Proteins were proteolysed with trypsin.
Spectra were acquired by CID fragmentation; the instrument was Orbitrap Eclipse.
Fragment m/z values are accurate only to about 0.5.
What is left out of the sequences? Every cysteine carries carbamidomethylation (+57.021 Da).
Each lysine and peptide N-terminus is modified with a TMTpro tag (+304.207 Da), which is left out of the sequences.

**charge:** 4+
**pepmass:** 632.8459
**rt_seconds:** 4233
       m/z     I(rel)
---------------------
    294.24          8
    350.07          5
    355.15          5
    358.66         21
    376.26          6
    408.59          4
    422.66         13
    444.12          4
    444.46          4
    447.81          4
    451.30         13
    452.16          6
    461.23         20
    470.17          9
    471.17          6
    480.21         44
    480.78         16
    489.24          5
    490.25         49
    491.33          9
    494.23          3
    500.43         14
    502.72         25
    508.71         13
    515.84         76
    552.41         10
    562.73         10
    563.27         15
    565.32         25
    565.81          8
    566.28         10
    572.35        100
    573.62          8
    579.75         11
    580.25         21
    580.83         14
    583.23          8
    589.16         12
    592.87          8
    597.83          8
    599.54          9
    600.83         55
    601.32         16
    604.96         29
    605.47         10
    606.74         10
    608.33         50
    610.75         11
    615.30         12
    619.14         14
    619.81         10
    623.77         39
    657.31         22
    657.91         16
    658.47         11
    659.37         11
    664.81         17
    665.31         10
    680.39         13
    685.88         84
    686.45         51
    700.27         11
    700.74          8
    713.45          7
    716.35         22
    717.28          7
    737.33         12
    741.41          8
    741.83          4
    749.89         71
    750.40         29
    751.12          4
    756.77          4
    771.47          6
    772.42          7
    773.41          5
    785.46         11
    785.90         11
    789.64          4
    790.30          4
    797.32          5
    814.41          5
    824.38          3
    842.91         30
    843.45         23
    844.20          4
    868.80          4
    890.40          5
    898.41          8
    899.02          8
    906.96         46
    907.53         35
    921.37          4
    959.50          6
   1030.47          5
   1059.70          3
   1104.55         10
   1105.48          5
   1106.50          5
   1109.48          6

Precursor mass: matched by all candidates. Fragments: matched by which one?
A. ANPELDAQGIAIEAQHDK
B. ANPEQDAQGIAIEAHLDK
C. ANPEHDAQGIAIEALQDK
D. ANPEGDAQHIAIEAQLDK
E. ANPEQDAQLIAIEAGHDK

ANPEQDAQGIAIEAHLDK, candidate B. How many b and y ions does each candidate match? 13 for A, 23 for B, 8 for C, 11 for D and 20 for E.

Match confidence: 0.99
Peaks accounted for: 376.26 -> b1, 451.30 -> y1, 490.25 -> b2, 491.33 -> b2 13C, 600.83 -> y8(2+), 608.33 -> b9(2+), 657.31 -> y9(2+), 664.81 -> b10(2+), 685.88 -> y10(2+), 700.27 -> b11(2+), 716.35 -> b4, 717.28 -> b4 13C, 749.89 -> y11(2+), 785.90 -> y12(2+), 842.91 -> y13(2+), 906.96 -> y14(2+), 959.50 -> b6, 1030.47 -> b7